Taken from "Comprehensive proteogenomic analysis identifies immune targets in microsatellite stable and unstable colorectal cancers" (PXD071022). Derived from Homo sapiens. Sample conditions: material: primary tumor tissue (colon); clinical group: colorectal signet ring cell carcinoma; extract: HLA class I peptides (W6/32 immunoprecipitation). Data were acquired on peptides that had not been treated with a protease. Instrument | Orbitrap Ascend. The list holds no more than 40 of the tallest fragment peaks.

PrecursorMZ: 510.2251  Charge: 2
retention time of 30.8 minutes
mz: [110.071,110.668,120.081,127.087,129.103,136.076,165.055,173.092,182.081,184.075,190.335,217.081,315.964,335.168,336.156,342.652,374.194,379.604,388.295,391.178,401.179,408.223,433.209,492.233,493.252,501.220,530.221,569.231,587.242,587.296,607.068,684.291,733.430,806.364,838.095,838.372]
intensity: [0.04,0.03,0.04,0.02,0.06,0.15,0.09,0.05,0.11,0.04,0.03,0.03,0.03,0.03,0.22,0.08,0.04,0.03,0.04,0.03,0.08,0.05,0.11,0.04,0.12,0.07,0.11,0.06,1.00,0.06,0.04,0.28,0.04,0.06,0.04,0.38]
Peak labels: {"182.081": "y_1 +Y", "336.156": "y_3 +PG", "433.209": "y_4 +P", "401.179": "b_3 +RED", "530.221": "b_4 +E", "587.242": "b_5 +G", "684.291": "b_6 +P", "342.652": "b_6(2+)", "391.178": "b_7(2+) +P", "838.372": "b_8 +G", "569.231": "b_5-H2O", "501.220": "precursor-H2O(2+)", "136.076": "Imm-Y"}
Best match: REDEGPPGY
Certainty: 99%
Precursor error: +0.1 ppm | Bonds covered: 6 of 8 | Measured neutral mass: 1018.436 Da | Order taken from the database: R1-D3